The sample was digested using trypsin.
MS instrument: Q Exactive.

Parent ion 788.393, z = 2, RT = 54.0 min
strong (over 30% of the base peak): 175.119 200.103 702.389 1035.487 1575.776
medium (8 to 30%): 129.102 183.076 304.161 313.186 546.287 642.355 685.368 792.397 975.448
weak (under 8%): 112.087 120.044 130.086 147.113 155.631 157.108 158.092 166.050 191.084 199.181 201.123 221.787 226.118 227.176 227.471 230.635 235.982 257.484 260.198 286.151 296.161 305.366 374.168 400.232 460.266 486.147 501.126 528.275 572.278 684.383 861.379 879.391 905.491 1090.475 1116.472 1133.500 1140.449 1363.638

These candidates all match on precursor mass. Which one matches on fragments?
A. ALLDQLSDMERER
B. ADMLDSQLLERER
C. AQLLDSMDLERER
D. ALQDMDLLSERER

C
Ion matches (b and y): 4 for A, 4 for B, 7 for C and 4 for D.

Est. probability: 99%
Assignments: 112.087: R-NH3 immonium, 157.108: y1-H2O, 158.092: y1-NH3, 175.119: y1, 183.076: b2-NH3, 199.181: LL-CO internal, 200.103: b2, 227.176: LL internal, 286.151: y2-H2O, 296.161: b3-NH3, 304.161: y2, 313.186: b3, 460.266: y3, 528.275: LERE internal, 572.278: y4-NH3, 684.383: y5-H2O, 685.368: y5-NH3, 702.389: y5, 1035.487: y8, 1575.776: precursor